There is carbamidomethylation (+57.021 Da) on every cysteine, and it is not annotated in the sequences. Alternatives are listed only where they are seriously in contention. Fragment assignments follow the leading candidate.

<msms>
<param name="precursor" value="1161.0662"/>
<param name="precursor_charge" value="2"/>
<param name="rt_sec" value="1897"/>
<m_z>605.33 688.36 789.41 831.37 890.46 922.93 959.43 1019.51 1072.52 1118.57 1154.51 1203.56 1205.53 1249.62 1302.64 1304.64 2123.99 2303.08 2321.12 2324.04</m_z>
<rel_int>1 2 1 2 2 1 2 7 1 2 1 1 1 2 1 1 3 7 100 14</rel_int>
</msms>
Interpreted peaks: y6 = 688.36 | y7 +T = 789.41 | y8 +T = 890.46 | y9 +E = 1019.51 | y10 +V = 1118.57 | y11 +M = 1249.62 | b8 = 831.37 | b9 +Q = 959.43 | b10 +L = 1072.52 | b11 +M = 1203.56 | b12 +V = 1302.64 | parent = 2321.12
Top hit: VVETSEGEQLMVETTDGDIIR
P(correct): 0.90
Calculated monoisotopic mass: 2320.1104 Da | Precursor error: +3.2 ppm | Backbone bonds with an ion: 8 of 20 | Source protein: EF-hand domain-containing protein (L914_07980, W2GYU6) | Residues: 328-348 | Species: Phytophthora nicotianae | Neutral mass: 2320.118 Da | Order taken from the database: V1-E8, D16-R21

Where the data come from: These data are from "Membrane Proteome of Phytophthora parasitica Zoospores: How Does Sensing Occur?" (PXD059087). Material from Phytophthora nicotianae was analysed. The study asks which membrane proteins of Phytophthora parasitica zoospores could mediate environmental sensing, and whether they are polarized between flagella and cell body. Flagella and cell bodies were separated by vortexing, enriched for membrane proteins, gel-fractionated into bands and analysed by label-free LC-MS/MS in four biological replicates per fraction. Conditions of this sample: material: zoospore cell body membrane fraction; time: zoospore stage; medium: V8 liquid medium, then 2% water agar for 7 days, zoospores released in water; extract: membrane-enriched (Mem-PER), SDS-PAGE gel band in-gel tryptic digest. Digestion enzyme: trypsin. Mass spectrometer: timsTOF Pro.